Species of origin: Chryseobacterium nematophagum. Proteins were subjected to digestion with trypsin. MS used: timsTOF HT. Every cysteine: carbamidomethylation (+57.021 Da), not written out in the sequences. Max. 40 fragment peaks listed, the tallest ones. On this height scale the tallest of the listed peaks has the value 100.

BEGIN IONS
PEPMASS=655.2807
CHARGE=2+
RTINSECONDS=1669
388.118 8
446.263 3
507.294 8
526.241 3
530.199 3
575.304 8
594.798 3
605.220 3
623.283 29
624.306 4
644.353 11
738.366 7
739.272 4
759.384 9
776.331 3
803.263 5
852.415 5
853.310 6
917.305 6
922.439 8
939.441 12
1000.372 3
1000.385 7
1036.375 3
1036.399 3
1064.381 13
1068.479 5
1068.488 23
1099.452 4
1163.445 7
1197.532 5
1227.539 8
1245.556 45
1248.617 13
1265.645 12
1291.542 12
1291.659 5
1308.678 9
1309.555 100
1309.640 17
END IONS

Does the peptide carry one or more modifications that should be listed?
Yes, the peptide is modified: cyclisation to pyroglutamate on the N-terminus and oxidation on M3.

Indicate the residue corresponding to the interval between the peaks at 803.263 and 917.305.
A difference of 114.042 is observed; it matches asparagine (N), residue mass 114.043.

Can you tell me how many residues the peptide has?
Peptide length = 10 residues.

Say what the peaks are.
prec (1309.56); prec-CH4SO++ (623.28); b(8) (1064.38); y(5) (644.35); y(6) (759.38); y(4) (507.29); b(3) (388.12); y(7) (922.44); b(9) (1163.45); b(8)-CH4SO (1000.39); b(7)-CH4SO (853.31); b(7) (917.31); b(6) (803.26); b(9)-CH4SO (1099.45); b(6)-CH4SO (739.27); y(8)-H2O++ (526.24)

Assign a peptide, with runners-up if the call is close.
[Gln->pyro-Glu]-QEM[Oxidation]YDHNFVK (prob. 0.99)

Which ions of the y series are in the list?
y4, y5, y6 and y7.

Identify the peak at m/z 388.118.
The ion at m/z 388.118 is b(3), corresponding to the first 3 residues (QEM), charge 1+.

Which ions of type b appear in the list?
b3, b6, b7, b8 and b9.

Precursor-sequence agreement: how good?
The theoretical m/z is 655.2795, which gives an error of +1.8 ppm.